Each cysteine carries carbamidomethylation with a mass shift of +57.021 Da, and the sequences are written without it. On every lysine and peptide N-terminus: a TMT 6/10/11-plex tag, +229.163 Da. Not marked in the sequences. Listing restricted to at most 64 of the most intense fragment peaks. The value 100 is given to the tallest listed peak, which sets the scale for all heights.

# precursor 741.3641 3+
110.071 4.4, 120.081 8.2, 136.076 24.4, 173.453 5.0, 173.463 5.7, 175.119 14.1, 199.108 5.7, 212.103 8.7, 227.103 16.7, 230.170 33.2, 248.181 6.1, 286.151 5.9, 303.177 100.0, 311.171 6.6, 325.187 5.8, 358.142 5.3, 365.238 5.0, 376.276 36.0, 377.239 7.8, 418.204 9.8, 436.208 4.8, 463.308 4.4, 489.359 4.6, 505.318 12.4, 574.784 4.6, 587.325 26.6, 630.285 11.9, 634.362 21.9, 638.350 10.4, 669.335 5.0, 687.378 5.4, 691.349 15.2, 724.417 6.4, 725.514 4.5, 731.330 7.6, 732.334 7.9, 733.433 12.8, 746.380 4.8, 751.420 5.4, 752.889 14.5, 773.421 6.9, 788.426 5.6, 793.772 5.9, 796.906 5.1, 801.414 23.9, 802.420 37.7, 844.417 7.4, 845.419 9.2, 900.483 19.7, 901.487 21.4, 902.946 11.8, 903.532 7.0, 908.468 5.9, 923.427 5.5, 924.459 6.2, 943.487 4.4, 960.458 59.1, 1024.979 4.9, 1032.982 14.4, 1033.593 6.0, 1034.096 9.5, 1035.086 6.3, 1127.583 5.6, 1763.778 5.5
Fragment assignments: 175.119 [y(1)], 303.177 [y(2)], 418.204 [y(3)], 630.285 [y(5)], 731.330 [y(6)], 844.417 [y(7)], 943.487 [y(8)], 923.427 [y(16)(2+)], 377.239 [b(1)], 638.350 [b(4)], 801.414 [b(5)], 900.483 [b(6)], 286.151 [y(2)-NH3], 773.421 [a(5)], 120.081 [immonium F], 136.076 [immonium Y], 230.170 [cleaved tag], 901.487 [b(6) iso1]
Peptide matches:
1) FFGGYVPEMVLTPDDQR + a sodium ion in place of a proton (+21.982 Da) (site open)	strong, 90%
Source protein: Methionine--tRNA ligase, cytoplasmic (MARS1, P56192); Measured neutral mass: 2221.070 Da

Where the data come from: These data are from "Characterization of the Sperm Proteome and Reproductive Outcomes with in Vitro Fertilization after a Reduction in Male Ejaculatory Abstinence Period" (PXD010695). The biological material was derived from Homo sapiens. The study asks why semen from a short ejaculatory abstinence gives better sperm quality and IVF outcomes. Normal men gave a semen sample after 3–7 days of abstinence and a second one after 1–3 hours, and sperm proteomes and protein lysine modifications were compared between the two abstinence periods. Experimental condition: material: sperm from semen; clinical group: normal. Enzymatic digestion was performed using trypsin. Fragmentation was carried out by HCD, with Orbitrap Fusion as the instrument.